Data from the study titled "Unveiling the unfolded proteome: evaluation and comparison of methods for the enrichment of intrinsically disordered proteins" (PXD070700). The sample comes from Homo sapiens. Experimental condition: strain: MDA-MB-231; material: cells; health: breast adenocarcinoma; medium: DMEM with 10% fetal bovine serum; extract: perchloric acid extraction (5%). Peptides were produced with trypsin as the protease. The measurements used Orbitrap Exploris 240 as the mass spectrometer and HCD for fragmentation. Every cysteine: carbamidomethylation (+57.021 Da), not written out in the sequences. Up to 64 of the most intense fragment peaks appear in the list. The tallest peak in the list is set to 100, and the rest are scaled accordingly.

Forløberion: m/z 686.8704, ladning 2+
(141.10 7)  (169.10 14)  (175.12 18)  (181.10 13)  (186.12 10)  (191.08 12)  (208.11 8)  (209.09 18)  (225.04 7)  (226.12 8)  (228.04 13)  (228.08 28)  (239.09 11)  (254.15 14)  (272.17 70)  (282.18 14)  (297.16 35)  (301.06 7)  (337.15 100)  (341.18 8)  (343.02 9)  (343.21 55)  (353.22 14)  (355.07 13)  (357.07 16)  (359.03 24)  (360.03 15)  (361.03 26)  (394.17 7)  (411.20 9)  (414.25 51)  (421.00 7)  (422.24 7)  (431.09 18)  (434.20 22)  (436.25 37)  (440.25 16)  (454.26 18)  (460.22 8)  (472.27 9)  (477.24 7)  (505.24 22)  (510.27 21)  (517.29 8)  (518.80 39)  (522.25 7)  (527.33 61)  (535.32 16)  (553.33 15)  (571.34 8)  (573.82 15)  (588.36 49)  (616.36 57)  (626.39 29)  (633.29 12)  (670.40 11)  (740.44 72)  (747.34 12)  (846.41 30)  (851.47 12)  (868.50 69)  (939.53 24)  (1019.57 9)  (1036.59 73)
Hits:
* [-17.0265]-QPQPAQNVLAAPR (0.99)
PTMs: cyclisation to pyroglutamate on the N-terminus | Molecular formula: C60H97N19O18 | Error: +0.3 ppm | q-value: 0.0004 | Protein match: DNA-directed RNA polymerase II subunit GRINL1A, isoforms 4/5 (POLR2M, Q6EEV4) | Taxon: Homo sapiens | Observed mass: 1371.726 Da
Peak assignments:
- 141.10: internal PA-CO
- 169.10: internal PA
- 175.12: y1
- 181.10: a2
- 191.08: b2-H2O
- 209.09: b2
- 226.12: internal PQ
- 272.17: y2
- 297.16: internal QPA
- 337.15: b3
- 343.21: y3
- 353.22: internal LAAP
- 411.20: internal PAQN
- 414.25: y4
- 434.20: b4
- 505.24: b5
- 518.80: y10^2+
- 527.33: y5
- 626.39: y6
- 633.29: b6
- 740.44: y7
- 747.34: b7
- 846.41: b8
- 851.47: y8-NH3
- 868.50: y8
- 939.53: y9
- 1019.57: y10-NH3
- 1036.59: y10